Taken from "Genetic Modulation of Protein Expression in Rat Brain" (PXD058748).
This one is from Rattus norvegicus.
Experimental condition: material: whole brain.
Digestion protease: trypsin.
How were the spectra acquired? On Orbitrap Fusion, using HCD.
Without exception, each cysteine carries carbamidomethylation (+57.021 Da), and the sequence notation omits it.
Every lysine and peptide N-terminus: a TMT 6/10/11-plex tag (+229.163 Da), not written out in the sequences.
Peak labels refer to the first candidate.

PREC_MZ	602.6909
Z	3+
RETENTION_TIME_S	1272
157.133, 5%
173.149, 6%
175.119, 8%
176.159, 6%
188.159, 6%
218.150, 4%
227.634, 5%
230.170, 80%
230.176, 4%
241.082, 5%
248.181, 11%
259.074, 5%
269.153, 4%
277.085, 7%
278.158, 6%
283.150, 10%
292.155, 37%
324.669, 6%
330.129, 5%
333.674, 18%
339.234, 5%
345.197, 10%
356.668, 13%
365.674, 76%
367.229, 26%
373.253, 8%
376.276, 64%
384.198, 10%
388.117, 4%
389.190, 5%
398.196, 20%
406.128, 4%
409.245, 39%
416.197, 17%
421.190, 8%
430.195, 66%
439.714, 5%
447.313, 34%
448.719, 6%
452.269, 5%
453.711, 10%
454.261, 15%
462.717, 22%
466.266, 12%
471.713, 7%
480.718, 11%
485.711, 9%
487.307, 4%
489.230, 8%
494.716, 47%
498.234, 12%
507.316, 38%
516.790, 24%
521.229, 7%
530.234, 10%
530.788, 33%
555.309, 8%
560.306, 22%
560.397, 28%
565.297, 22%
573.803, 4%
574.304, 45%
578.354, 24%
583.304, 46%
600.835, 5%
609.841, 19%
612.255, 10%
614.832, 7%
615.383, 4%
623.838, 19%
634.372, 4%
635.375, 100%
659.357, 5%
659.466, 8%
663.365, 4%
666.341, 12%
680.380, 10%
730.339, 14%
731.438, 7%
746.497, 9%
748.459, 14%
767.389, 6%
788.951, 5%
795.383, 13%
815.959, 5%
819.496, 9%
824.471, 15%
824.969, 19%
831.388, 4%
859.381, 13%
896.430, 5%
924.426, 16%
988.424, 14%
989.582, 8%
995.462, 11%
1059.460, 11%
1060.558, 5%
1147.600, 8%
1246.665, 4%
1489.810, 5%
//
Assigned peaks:
230.170,whole tag
345.197,b1
376.276,y1
409.245,b3²⁺
430.195,int. NESV
447.313,y2
466.266,b4²⁺
530.788,b5²⁺
560.397,y3
565.297,b6-H2O²⁺
574.304,b6²⁺
614.832,b7-H2O²⁺
623.838,b7²⁺
659.466,y4
680.380,b8²⁺
731.438,y9²⁺
746.497,y5
989.582,y7
1147.600,b6
1246.665,b7
Likeliest peptide: DKDNESVIAK
Est. probability: 99%
Other contenders: none
Elemental formula: C70[13C]12H139N16[15N]3O25
Precursor error: +0.3 ppm
Intensity explained: 33%
Backbone bonds with an ion: 8 of 9
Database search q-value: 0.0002
Source protein: TATA element modulatory factor 1 (Tmf1, A0A0G2JZ48)
Protein positions: 580-589
Protein's organism: Rattus norvegicus
Residues the ladder does not order: K2-D3
Probable second peptide in the scan: HSEM[+15.9949]EEAIGAMK, 3+, precursor 602.98. Ions: b2 454.261, y2 507.316, y3 578.354, b3 583.304, y4 635.375, b4 730.339, y5 748.459, y6 819.496, b5 859.381, b6 988.424, b7 1059.460